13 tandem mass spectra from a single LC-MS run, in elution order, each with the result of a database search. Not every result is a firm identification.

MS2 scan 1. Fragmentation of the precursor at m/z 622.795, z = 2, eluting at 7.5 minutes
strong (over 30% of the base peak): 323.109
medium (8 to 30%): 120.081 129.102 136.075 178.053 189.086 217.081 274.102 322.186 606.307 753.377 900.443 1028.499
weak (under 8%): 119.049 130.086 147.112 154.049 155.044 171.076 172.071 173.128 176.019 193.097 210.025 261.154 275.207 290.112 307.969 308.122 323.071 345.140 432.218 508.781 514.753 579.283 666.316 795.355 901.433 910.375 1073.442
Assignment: SEGAFFSDEKK (prob. 0.99)
Calculated mass: 1243.5721 Da
Cleavages seen: 7 of 10
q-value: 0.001
Protein: Large ribosomal subunit protein eL6 (rpl6, Q54D63)
Precursor neutral mass: 1243.575 Da
Peak assignments:
120.081 F immonium
129.102 y1-H2O+
130.086 y1-NH3+
147.112 y1+
189.086 a2+
217.081 b2+
274.102 b3+
275.207 y2+
345.140 b4+
514.753 y9++
606.307 y5+
753.377 y6+
900.443 y7+
1028.499 y9+
Likely also present: GNYDESFGNNK (2+), giving b2+ 172.071, y2+ 261.154, y4+ 432.218, y5+ 579.283, y6+ 666.316, y7+ 795.355

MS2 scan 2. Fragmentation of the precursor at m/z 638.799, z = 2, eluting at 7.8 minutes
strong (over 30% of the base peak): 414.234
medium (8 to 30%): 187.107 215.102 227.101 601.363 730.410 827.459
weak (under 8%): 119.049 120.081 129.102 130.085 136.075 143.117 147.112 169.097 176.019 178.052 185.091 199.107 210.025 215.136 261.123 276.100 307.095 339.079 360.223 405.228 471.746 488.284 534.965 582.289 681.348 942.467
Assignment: unidentified
Precursor neutral mass: 1275.583 Da

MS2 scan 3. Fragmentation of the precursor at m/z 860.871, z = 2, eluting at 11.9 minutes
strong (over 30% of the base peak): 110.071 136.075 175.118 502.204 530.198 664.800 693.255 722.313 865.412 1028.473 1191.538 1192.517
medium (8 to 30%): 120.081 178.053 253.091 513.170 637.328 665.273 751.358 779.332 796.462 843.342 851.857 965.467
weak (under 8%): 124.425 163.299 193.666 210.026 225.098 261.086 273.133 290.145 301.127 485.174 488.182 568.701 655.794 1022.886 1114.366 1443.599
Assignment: YNDHYYNNSFLDR (prob. 0.99)
Calculated mass: 1719.7277 Da
Cleavages seen: 9 of 12
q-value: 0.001
Protein: Uncharacterized protein (DDB_G0272550, Q559I6)
Precursor neutral mass: 1719.727 Da
Peak assignments:
110.071 H immonium
120.081 F immonium
136.075 Y immonium
175.118 y1+
225.098 internal-DH-CO
253.091 internal-DH
261.086 b2-NH3+
273.133 internal-HY-CO
290.145 y2+
301.127 internal-HY
502.204 a4+
513.170 b4-NH3+
530.198 b4+
637.328 y5+
655.794 y10-H2O++
664.800 y10++
693.255 b5+
722.313 y11++
779.332 y12++
851.857 parent-H2O++
865.412 y7+
1028.473 y8+
1191.538 y9+

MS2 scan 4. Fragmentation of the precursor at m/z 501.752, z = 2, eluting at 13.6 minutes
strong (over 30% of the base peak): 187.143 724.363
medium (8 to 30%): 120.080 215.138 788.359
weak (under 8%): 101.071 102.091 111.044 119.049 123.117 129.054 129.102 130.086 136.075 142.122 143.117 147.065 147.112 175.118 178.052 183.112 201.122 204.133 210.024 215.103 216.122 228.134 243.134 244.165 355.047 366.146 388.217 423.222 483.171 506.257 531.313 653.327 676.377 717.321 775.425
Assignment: TLAFM(+15.99)FEK (prob. 0.70)
Precursor neutral mass: 1001.489 Da
Peak assignments:
120.080 F immonium
129.102 y1-H2O+
130.086 y1-NH3+
147.112 y1+
187.143 a2+
215.138 b2+
366.146 internal-AFM(+15.99)
423.222 y3+
506.257 y4-CH4SO+
653.327 y5-CH4SO+
717.321 y5+
724.363 y6-CH4SO+
788.359 y6+

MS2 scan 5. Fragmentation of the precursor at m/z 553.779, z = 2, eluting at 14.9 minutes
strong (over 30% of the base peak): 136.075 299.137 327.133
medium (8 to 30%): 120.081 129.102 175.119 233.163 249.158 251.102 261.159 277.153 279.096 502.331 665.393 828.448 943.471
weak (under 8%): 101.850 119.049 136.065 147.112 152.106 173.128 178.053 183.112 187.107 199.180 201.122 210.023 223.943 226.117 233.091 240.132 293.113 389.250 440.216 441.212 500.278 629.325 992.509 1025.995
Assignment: YDYYLTLR (prob. 0.95)
Calculated mass: 1105.5444 Da
Cleavages seen: 6 of 7
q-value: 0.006
Protein: Elongation of fatty acids protein (DDB_G0270312, C7FZW5)
Precursor neutral mass: 1105.543 Da
Peak assignments:
136.075 Y immonium
175.119 y1+
251.102 a2+
279.096 b2+
389.250 y3+
440.216 internal-YYL
502.331 y4+
665.393 y5+
828.448 y6+
943.471 y7+

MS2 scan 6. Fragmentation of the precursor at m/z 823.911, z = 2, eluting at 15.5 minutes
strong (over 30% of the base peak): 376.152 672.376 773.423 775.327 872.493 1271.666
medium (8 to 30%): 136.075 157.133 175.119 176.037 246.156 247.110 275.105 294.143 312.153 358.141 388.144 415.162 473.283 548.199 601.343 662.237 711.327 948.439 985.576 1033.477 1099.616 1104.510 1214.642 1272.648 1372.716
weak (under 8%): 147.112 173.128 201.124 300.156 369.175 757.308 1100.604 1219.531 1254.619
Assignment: no peptide assigned
Precursor neutral mass: 1645.807 Da

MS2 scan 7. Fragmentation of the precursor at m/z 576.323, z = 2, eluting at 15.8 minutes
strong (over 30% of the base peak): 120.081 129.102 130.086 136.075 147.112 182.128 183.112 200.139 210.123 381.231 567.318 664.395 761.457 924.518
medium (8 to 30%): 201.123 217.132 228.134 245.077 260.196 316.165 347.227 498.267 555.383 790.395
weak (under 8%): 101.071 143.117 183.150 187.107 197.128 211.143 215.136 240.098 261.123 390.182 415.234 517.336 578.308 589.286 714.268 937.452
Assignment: QVYPFAVSLK (prob. 0.90)
Calculated mass: 1150.6386 Da
Cleavages seen: 7 of 9
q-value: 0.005
Protein: Dynein heavy chain, cytoplasmic (dhcA, P34036)
Precursor neutral mass: 1150.631 Da
Peak assignments:
101.071 a1+
120.081 F immonium
129.102 y1-H2O+
130.086 y1-NH3+
136.075 Y immonium
147.112 y1+
183.112 internal-SL-H2O
187.107 internal-VS
200.139 a2+
201.123 internal-SL
210.123 b2-H2O+
228.134 b2+
260.196 y2+
261.123 internal-YP
316.165 internal-PFA
347.227 y3+
381.231 y7++
415.234 internal-PFAV
517.336 y5+
567.318 parent-H2O++
664.395 y6+
761.457 y7+
924.518 y8+

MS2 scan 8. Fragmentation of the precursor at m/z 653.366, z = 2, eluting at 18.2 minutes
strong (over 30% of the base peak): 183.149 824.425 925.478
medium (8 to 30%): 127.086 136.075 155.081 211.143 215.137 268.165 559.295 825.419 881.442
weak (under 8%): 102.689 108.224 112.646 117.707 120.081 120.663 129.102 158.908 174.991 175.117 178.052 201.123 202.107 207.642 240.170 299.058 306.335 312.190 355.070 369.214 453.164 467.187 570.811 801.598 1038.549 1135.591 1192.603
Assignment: no reliable match
Precursor neutral mass: 1304.717 Da

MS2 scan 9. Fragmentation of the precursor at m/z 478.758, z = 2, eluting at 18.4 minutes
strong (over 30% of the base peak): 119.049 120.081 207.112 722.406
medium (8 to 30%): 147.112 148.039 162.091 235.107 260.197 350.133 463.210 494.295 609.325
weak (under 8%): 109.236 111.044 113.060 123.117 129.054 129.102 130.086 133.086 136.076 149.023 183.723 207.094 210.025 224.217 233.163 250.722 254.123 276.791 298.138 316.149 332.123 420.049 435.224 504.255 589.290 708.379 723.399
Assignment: SFIDSFLK (prob. 0.90)
Calculated mass: 955.5015 Da
Cleavages seen: 5 of 7
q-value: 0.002
Protein: LMBR1 domain-containing protein 2 homolog A (DDB_G0284019, Q54Q92)
Precursor neutral mass: 955.501 Da
Peak assignments:
120.081 F immonium
129.102 y1-H2O+
130.086 y1-NH3+
147.112 y1+
207.112 a2+
235.107 b2+
260.197 y2+
298.138 internal-IDS-H2O
316.149 internal-IDS
332.123 internal-DSF-H2O
350.133 internal-DSF
494.295 y4+
609.325 y5+
722.406 y6+

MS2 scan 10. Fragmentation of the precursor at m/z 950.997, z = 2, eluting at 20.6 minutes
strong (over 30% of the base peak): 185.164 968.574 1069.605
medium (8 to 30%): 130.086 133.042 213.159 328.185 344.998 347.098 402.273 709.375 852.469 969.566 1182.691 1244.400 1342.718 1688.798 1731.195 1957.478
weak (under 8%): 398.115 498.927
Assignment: VIDAC(+57.02)C(+57.02)LTPDLLQLAAK (prob. 0.90)
Calculated mass: 1899.9798 Da
Cleavages seen: 7 of 16
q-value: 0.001
Protein: ABC transporter C family member 2 (abcC2, Q54VJ0)
Precursor neutral mass: 1899.979 Da
Peak assignments:
130.086 y1-NH3+
133.042 C(cam) immonium
185.164 a2+
213.159 b2+
328.185 b3+
347.098 internal-DAC(+57.02)
402.273 y4+
968.574 y9+
1069.605 y10+
1182.691 y11+
1342.718 y12+

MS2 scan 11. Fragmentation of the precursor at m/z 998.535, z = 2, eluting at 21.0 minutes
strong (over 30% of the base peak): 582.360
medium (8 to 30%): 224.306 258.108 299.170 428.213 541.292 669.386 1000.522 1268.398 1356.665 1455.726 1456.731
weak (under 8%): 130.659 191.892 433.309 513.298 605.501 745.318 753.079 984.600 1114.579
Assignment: GIQEIVNELTETSPPIQK (prob. 0.90)
Calculated mass: 1995.0524 Da
Cleavages seen: 7 of 17
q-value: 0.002
Protein: Phosphatidylethanolamine N-methyltransferase (DDB_G0272678, Q86IF9)
Precursor neutral mass: 1995.055 Da
Peak assignments:
258.108 internal-QE
299.170 b3+
428.213 b4+
513.298 a5+
541.292 b5+
582.360 y5+
669.386 y6+
1000.522 y9+
1356.665 y12+

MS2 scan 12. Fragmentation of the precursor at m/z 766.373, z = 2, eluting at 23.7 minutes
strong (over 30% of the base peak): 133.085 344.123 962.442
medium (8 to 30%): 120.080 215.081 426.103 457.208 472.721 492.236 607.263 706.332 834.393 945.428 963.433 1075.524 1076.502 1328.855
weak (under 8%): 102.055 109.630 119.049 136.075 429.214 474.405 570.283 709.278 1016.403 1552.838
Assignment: no peptide assigned
Precursor neutral mass: 1530.731 Da

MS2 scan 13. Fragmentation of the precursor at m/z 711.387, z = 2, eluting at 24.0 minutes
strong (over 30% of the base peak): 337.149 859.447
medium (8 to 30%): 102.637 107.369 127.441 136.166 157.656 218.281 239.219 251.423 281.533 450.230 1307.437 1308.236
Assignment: (-17.03)-QPQLLYSLTTFK (prob. 0.75)
Precursor neutral mass: 1420.759 Da
Peak assignments:
337.149 b3+
450.230 b4+
859.447 y7+

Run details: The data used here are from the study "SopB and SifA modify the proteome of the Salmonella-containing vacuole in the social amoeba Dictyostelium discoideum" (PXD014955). The study's record names Dictyostelium discoideum and Salmonella enterica subsp. enterica serovar Typhimurium str. 14028S. Vacuole-enriched fractions run on NuPAGE 4-12% gel, each lane cut into 10 slices, reduced, alkylated, in-gel trypsin digestion, C18 desalting; nano-LC (EASY-nLC 1000, 15 cm C18, 30 min gradient) on Q Exactive Plus, DDA top-10 HCD. Sample conditions: fraction: gel slice 1. Digestion enzyme: trypsin. MS/MS fragmentation: HCD.